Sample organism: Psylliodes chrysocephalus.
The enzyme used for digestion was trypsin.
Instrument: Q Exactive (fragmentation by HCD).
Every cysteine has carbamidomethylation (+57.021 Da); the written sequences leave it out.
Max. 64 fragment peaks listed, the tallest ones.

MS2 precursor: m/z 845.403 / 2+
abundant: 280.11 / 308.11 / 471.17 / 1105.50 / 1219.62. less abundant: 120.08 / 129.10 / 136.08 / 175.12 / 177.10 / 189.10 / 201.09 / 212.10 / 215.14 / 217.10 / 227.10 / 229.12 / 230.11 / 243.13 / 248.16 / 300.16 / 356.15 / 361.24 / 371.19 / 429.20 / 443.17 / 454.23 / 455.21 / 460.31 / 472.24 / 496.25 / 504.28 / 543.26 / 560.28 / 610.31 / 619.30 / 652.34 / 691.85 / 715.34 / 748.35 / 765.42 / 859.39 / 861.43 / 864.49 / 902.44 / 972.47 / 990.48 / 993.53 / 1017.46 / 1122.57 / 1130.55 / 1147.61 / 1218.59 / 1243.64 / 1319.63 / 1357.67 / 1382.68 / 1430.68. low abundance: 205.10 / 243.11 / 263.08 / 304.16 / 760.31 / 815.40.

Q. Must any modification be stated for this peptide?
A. Nope.

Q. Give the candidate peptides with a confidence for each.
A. CFYPEEVSSMVLTK (90%)

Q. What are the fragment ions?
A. 120.08 is imm(F); 129.10 is y1-H2O; 136.08 is imm(Y); 215.14 is internal LT; 227.10 is internal PE; 229.12 is internal EV; 248.16 is y2; 280.11 is a2; 308.11 is b2; 356.15 is internal PEE; 361.24 is y3; 443.17 is a3; 455.21 is internal PEEV; 460.31 is y4; 471.17 is b3; 610.31 is y11^2; 691.85 is y12^2; 765.42 is y7; 864.49 is y8; 993.53 is y9; 1122.57 is y10; 1219.62 is y11; 1382.68 is y12
Apparently also in the isolation window: LEQTLDELEDSLER (2+, m/z 845.41): 175.12 is y1; 243.13 is b2; 304.16 is y2; 371.19 is b3; 472.24 is b4; 504.28 is y4; 619.30 is y5; 748.35 is y6; 861.43 is y7; 990.48 is y8; 1105.50 is y9; 1218.59 is y10; 1319.63 is y11